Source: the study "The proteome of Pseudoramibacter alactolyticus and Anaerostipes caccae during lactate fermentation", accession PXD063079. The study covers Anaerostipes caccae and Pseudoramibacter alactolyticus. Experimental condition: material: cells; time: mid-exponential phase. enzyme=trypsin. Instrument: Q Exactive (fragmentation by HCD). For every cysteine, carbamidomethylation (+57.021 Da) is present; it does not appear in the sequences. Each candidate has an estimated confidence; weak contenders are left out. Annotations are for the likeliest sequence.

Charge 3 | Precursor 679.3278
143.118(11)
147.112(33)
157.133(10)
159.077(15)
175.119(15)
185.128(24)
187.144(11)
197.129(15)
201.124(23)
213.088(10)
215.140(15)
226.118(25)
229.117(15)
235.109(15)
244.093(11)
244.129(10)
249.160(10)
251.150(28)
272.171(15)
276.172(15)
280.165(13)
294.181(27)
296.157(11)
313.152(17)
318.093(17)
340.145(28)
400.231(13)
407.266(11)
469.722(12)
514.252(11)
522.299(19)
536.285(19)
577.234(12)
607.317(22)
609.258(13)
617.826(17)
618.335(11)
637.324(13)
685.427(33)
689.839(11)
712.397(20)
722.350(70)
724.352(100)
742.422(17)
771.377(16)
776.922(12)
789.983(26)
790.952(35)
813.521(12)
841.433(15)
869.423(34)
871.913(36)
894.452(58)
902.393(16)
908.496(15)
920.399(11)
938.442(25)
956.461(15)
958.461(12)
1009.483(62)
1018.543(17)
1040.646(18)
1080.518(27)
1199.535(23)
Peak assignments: 147.112 is y1, 294.181 is y2, 407.266 is y3, 522.299 is y4, 637.324 is y5, 724.352 is y6, 894.452 is y8, 1009.483 is y9, 1080.518 is y10, 251.150 is b2, 536.285 is b5, 607.317 is b6, 722.350 is b7, 869.423 is b8, 956.461 is b9, 514.252 is b10^2, 1199.535 is b12, 871.913 is b17^2, 276.172 is y2-H2O, 938.442 is b9-H2O, 469.722 is b9-H2O^2, 157.133 is internal LA-CO, 159.077 is internal SA, 185.128 is internal LA, 201.124 is internal IS, 229.117 is internal DL, 235.109 is internal FS, 244.093 is internal ADG, 318.093 is internal SDD
Peptide call: LHN(deam)GLADFSADGISDDLFK
Assignment confidence: 0.95
Precursor error: +4.0 ppm | Intensity explained: 59% | Measured neutral mass: 2034.962 Da | Stretches of unproven order: L1-H2, N3-L5